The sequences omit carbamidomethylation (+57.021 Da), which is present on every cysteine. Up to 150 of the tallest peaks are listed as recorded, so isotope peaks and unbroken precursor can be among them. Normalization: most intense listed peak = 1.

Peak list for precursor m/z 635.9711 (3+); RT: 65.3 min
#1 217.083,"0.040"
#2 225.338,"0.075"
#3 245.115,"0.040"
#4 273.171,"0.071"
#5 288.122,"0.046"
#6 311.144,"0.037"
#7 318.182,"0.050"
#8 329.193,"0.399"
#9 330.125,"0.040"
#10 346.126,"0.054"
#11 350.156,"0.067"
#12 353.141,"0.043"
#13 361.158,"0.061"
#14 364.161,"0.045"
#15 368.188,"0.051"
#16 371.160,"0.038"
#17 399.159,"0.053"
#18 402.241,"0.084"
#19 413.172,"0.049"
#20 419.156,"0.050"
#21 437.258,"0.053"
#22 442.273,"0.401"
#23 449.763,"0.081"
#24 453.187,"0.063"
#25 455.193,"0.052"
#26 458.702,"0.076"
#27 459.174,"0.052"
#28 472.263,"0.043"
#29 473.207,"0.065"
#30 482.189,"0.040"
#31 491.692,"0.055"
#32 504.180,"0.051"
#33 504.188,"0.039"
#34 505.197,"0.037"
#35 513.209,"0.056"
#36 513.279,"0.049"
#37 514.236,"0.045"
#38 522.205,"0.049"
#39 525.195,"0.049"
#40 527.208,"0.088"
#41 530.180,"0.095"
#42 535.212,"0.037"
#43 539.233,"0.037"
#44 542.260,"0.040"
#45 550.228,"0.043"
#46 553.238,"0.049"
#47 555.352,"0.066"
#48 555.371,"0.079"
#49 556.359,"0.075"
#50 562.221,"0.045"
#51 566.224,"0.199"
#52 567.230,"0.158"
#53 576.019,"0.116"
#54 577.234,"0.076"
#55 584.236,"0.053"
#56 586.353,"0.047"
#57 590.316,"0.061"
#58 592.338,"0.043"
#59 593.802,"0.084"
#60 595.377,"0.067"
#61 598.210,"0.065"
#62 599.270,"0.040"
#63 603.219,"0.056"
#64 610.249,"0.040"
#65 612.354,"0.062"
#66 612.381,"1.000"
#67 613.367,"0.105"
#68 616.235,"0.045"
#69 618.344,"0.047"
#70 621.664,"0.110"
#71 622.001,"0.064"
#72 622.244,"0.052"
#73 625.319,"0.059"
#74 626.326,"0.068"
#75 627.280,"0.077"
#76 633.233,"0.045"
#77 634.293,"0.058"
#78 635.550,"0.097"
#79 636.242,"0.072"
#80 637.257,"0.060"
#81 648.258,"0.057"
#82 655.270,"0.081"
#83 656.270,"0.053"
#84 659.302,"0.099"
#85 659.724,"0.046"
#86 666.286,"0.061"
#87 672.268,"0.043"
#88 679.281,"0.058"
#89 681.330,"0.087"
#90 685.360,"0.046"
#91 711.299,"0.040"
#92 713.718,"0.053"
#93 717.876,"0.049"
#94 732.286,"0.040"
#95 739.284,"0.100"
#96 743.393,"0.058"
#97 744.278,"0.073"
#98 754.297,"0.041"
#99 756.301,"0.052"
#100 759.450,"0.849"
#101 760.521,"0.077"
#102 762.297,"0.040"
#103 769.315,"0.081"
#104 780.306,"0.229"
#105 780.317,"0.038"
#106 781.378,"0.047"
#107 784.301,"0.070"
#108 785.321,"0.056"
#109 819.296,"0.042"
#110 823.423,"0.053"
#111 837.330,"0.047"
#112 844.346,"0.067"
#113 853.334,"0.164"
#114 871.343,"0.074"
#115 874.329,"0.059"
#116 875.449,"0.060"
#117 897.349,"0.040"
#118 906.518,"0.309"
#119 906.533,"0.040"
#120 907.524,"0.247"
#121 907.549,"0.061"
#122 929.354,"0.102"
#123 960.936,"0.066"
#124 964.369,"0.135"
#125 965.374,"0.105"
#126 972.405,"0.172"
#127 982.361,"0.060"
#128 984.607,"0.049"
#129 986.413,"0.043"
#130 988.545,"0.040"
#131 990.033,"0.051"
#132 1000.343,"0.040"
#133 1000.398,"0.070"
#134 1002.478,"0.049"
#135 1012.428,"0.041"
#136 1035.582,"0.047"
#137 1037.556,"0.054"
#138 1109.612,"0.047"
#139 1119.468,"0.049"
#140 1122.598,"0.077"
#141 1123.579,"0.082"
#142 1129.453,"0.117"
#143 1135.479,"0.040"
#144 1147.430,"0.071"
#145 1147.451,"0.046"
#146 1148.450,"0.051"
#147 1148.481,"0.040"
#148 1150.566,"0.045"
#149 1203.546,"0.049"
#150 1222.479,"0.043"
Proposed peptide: GYFSEAESEFFGLIGPR
Posterior probability: 99%
Molecular formula: C89H124N20O27 | Intensity explained: 39% | Backbone bonds with an ion: 11 of 16 | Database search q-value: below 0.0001
Fragment matches: 612.381 [y6], 759.450 [y7], 442.273 [y4], 329.193 [y3], 906.518 [y8], 907.524 [y8 M+1], 566.224 [b5-18], 853.334 [b8-18], 1129.453 [b10-18], 655.270 [b6], 627.280 [a6], 1122.598 [y10], 871.343 [b8], 784.301 [b7], 1000.398 [b9], 626.326 [y11^2], 350.156 [b3-18], 555.352 [y5], 982.361 [b9-18], 346.126 [int(ESE)], 584.236 [b5], 656.270 [b6 M+1], 455.193 [b4], 1148.450 [b10 M+1], 318.182 [int(FGL)], 1119.468 [a10], 1147.451 [b10], 217.083 [int(SE)]

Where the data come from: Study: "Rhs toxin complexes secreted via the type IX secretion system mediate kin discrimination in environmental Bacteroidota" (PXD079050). The biological material was derived from Chryseobacterium nematophagum. The sample: material: culture supernatant (secreted proteins); genotype: wild type; time: overnight culture; extract: TCA precipitation. Digest: trypsin. Acquisition instrument: timsTOF HT.